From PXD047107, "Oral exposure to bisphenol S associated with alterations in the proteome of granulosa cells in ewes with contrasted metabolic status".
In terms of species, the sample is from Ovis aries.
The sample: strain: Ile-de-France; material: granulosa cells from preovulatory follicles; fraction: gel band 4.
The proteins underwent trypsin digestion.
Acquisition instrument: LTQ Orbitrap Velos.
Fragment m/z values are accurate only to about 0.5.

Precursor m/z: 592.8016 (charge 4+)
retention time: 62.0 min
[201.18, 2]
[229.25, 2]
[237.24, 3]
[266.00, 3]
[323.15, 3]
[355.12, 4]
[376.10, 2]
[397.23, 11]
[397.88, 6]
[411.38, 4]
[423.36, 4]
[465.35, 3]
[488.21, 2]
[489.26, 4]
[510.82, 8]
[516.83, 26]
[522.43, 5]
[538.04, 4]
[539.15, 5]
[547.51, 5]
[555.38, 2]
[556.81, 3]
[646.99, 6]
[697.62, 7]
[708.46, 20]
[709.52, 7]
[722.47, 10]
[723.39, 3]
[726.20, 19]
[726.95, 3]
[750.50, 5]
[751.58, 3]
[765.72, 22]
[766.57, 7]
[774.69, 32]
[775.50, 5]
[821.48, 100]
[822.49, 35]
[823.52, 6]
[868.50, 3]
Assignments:
821.48 b8
822.49 b8 iso1
774.69 y14++
516.83 y14+++
765.72 y14-H2O++
708.46 b7
726.20 y13++
510.82 y14-H2O+++
709.52 b7 iso1
697.62 y12++
646.99 y11++
Candidate: AVGHLDDLPGTLSDLSDLH[Carbamidomethyl]AHK, very low; else AVGHLDDLPGTLSDLSDLHAH[Carbamidomethyl]K, very low; else AVGHLDDLPGTLSDLSD[Carbamidomethyl]LHAHK, very low